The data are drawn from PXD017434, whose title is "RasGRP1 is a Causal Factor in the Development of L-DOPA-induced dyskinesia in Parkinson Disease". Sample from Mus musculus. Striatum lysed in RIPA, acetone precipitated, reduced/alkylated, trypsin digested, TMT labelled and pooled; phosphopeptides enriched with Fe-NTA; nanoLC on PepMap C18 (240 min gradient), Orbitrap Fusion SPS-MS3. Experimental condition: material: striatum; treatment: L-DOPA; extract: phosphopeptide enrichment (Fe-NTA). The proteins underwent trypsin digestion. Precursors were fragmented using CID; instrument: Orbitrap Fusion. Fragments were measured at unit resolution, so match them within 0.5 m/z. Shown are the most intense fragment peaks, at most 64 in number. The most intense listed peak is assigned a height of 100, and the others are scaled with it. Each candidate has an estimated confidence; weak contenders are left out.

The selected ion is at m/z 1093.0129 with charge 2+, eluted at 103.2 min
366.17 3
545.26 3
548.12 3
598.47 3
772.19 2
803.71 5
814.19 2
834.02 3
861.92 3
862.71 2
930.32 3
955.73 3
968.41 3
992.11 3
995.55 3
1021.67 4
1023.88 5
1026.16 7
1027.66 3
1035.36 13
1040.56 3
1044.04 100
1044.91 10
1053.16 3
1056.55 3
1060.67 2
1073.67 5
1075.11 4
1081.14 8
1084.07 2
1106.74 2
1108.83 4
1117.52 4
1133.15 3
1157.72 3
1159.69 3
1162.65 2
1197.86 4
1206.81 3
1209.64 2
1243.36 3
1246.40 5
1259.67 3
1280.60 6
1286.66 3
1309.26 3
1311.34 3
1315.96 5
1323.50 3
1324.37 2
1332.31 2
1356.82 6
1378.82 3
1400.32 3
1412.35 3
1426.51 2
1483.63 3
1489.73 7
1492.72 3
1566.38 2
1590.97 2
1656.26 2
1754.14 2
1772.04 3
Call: (+229.16)-S(+79.97)PSDSSTASTPIAEQIER (moderate) / (+229.16)-SPS(+79.97)DSSTASTPIAEQIER (very weak)
Organism: Mus musculus | Neutral mass: 2184.011 Da
Labelled peaks for the first candidate: 545.26 -> y4; 598.47 -> b4-H3PO4; 955.73 -> y8; 1044.04 -> p-H3PO4++; 1197.86 -> y11-NH3; 1315.96 -> y12; 1772.04 -> y17-NH3